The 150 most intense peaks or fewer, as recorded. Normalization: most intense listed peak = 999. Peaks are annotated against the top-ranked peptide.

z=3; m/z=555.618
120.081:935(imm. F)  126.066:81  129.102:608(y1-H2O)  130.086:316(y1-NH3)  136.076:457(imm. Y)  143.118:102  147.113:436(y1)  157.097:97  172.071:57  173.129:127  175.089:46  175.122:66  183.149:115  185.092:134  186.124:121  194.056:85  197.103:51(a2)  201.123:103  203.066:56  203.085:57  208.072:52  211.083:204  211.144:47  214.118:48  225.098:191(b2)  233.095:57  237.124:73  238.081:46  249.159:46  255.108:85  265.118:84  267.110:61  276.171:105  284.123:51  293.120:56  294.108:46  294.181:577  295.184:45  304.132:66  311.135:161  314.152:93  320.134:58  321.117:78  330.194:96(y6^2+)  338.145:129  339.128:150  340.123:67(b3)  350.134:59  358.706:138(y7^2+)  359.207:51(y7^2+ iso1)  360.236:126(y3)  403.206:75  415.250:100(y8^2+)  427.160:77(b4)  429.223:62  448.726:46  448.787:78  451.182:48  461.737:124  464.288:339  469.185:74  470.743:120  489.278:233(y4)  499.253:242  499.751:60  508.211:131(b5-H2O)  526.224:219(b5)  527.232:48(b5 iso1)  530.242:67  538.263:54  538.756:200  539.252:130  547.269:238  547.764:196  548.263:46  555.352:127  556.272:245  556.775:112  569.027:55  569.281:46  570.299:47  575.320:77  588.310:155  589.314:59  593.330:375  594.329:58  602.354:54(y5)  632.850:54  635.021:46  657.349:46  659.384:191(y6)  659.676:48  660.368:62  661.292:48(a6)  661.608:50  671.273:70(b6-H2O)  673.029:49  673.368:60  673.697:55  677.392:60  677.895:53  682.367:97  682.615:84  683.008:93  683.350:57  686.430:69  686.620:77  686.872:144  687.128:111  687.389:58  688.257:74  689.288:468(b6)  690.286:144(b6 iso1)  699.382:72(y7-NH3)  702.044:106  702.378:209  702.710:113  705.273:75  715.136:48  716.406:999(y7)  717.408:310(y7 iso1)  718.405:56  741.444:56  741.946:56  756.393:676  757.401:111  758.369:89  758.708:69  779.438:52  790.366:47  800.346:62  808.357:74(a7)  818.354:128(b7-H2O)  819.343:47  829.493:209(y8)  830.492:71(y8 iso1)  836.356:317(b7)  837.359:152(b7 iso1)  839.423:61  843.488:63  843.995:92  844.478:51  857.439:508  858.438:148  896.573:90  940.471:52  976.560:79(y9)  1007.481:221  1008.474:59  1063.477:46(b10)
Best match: SHDSVYFLGGLEGRK
Estimated probability: 99%
Mods: none | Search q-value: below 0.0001 | Protein match: Pleckstrin homology-like domain family B member 2 (Phldb2, Q8K1N2) | Residues: 156-170 | Species: Mus musculus | Stretches of unproven order: S1-H2, G13-R14

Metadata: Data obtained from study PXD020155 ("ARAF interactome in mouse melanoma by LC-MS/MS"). The sample was obtained from Mus musculus. Sample details: strain: NRAS-mutated mouse melanoma cells; material: cultured melanoma cells; medium: HAM F-12 with 10% fetal bovine serum; extract: anti-ARAF immunoprecipitation, on-bead tryptic digest. Cleaved with trypsin. Spectra were recorded on Q Exactive HF-X using HCD fragmentation.